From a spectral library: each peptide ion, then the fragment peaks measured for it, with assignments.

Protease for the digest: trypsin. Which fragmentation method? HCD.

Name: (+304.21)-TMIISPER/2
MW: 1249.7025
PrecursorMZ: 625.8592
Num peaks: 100
101.072 3
102.056 5 imm. E
104.053 4 imm. M
110.072 20
112.087 9 imm. R-NH3
113.071 3
115.087 4
116.071 6
120.081 5
121.617 3
121.728 3
121.733 3
136.076 4
157.097 3
157.109 3 y1-H2O
158.093 10 y1-NH3
173.129 4
175.119 88 y1
183.113 4
185.093 7
199.108 6
201.123 5
217.137 3
227.103 14
230.171 18
232.177 3
233.181 8
244.129 5
248.194 3
269.125 3
287.135 4 y2-NH3
305.215 18 whole tag
323.225 8
341.182 6
362.237 3
366.178 3
376.288 4
384.188 35 y3-NH3
388.288 6
392.248 3
401.215 18 y3
404.283 7
406.262 17 b1
418.298 8
428.214 3
451.320 16
454.231 3
463.236 4
467.274 3
471.220 14 y4-NH3
488.247 15 y4
508.341 4
509.308 4 a2
537.304 32 b2
547.342 3
548.374 4
574.388 3
601.332 8 y5
603.847 4
616.854 5 precursor-H2O 2+
619.411 9
622.393 9 a3
632.393 5
650.388 46 b3
714.415 9 y6
716.376 11
717.379 15
735.474 3 a4
763.471 24 b4
822.506 3 a5
823.426 5
832.492 8 b5-H2O
845.450 13 y7
850.503 16 b5
946.500 7
1003.524 3
1018.539 5
1021.548 14
1046.548 4
1049.560 3
1050.567 4
1063.575 3
1064.578 3
1072.552 7
1073.554 8
1075.565 8
1076.565 12
1089.573 35
1090.573 76
1091.677 4
1093.585 89
1094.588 90
1095.592 100
1095.692 3
1118.570 3
1119.574 4
1120.576 4
1121.580 6
1122.583 6
1123.586 7
How sure: 99%

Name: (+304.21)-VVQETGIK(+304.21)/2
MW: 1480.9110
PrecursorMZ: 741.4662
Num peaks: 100
101.071 2 imm. Q
110.072 7
136.076 2
157.169 2
173.149 3
174.153 4
175.119 10
178.166 3
179.170 3
228.135 3 int VQ
230.170 58
232.177 10
233.181 19
248.194 7
304.212 2
304.231 5
305.215 62 whole tag
323.226 4
348.257 12
376.252 47
376.289 40 a1
388.288 19
390.304 9
392.248 3
403.280 2
404.283 100 b1
418.299 20
420.241 5
434.258 5
450.318 2
451.320 72 y1
461.341 6
465.245 2
475.356 6 a2
489.336 39
503.297 8
503.352 42 b2
515.285 4
532.377 4
546.358 16
548.302 4
548.373 49
560.373 26
564.405 12 y2
578.383 5
603.415 6 a3
617.432 2
621.426 37 y3
631.410 27 b3
645.426 9
659.404 5
661.386 3
677.417 3
709.405 5
717.390 4
718.390 5
719.425 4
722.474 36 y4
732.461 11 precursor-H2O 2+
732.954 4 precursor-NH3 2+
760.453 33 b4
764.394 2
805.458 8
816.460 4
832.510 4
833.513 7 y5-H2O
834.466 5
837.448 10
843.490 4 b5-H2O
851.517 18 y5
861.501 21 b5
874.494 2
900.512 5 b6-H2O
903.549 5
906.506 3
918.521 27 b6
922.523 3
923.526 3
934.494 10
936.513 4
961.565 4 y6-H2O
962.550 9 y6-NH3
979.576 17 y6
1003.612 7 a7
1031.607 21 b7
1064.574 3
1078.644 30 y7
1177.714 7
1249.742 3
1252.757 7
1303.764 4
1306.776 3
1307.781 5
1320.784 15
1321.642 4
1321.783 31
1324.795 32
1325.655 6
1325.797 41
1328.777 3
How sure: 99%

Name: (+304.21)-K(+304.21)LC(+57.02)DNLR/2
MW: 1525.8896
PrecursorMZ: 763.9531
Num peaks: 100
112.087 3 imm. R-NH3
116.071 2
151.746 2
151.857 3
151.864 2
152.191 3
152.199 2
152.303 3
152.310 2
152.414 3
152.422 3
158.092 3 y1-NH3
175.119 33 y1
179.170 2
200.139 2
228.135 2
230.170 19
232.177 4
233.180 7
288.203 7 y2
305.215 8 whole tag
367.209 2
369.262 2
385.220 9 y3-NH3
388.288 4
402.246 96 y3
437.250 3
451.321 2
465.246 6
499.263 2 y4-H2O
500.247 3 y4-NH3
517.273 7 y4
563.334 7 b4 2+
577.379 2
580.393 2
582.400 2
620.356 6 b5 2+
641.361 2
649.371 2
662.901 2
676.897 4 b6 2+
677.304 6 y5
685.411 2
685.905 4
690.464 2
709.520 3 a1
718.448 5
733.937 7
737.517 10 b1
742.940 2
746.926 3
754.948 4 precursor-H2O 2+
755.440 25 precursor-NH3 2+
790.388 10 y6
817.475 2
837.484 2
850.602 3 b2
965.522 3
968.536 2
970.543 3
1063.578 4
1079.566 2
1084.580 2
1125.663 19 b4
1164.656 2
1191.648 2
1192.654 3
1195.659 3
1197.667 3
1210.662 2
1212.668 2
1213.679 2
1215.680 2
1222.694 6
1239.702 6 b5
1275.757 3
1276.722 2
1278.775 2
1279.722 4
1294.725 7
1297.736 16
1306.721 3
1309.744 3
1311.749 4
1324.788 2
1331.717 2
1332.706 2
1335.722 3
1348.740 14
1349.739 16
1351.750 9
1352.753 19
1354.756 16
1365.763 47
1366.763 100
1369.774 95
1371.781 100
1394.757 5
1395.762 5
1397.769 8
How sure: 99%

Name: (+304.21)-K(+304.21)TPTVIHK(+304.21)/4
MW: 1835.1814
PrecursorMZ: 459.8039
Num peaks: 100
110.072 100 imm. H
155.093 2
156.077 9
166.061 6
171.113 5 int TP-CO
181.097 5 int TP-H2O
199.108 4 int TP
222.157 2
223.156 3 int IH-CO
230.170 13
232.178 2
233.181 6
234.124 3
251.151 5 int IH
271.690 2
280.166 3 int PTV-H2O
282.145 2
285.688 5
291.181 2
294.191 5
294.693 58 y2 2+
298.177 2 int PTV
305.215 23 whole tag
323.225 3
330.891 3
351.236 4 y3 2+
355.265 2
359.216 3
369.262 16 b1 2+
388.288 20
397.773 5
405.788 6
410.781 6 b2-H2O 2+
419.285 6
419.786 59 b2 2+
427.244 3
428.241 5
431.252 4
433.262 4
448.239 2
450.317 5
451.320 98 y1
454.316 2
462.236 2
496.821 14
504.338 2
504.839 21
509.331 3
509.831 33 b4-H2O 2+
518.336 10
518.837 94 b4 2+
532.360 5
545.372 2
546.358 7
553.873 4
554.373 35
559.364 11 b5-H2O 2+
559.690 3
560.360 3
560.694 4
567.871 6
568.371 49 b5 2+
570.369 5 y2-H2O
577.380 4
580.392 3
582.400 3
587.377 4
588.379 72 y2
609.395 2
610.916 4
624.913 12 b6 2+
677.426 2
678.427 3
681.439 3
683.447 3
701.463 14 y3
757.461 2
758.461 5
761.474 4
763.481 4
800.533 3 y4
858.518 2
861.529 3
863.537 3
876.528 4
879.539 3
881.546 3
946.603 2
947.602 3
950.613 3
952.622 3
974.598 2
975.597 5
978.608 4
979.612 4
980.616 5 y6-H2O
998.632 4 y6
1088.681 2
1092.696 2
1093.702 2
How sure: 99%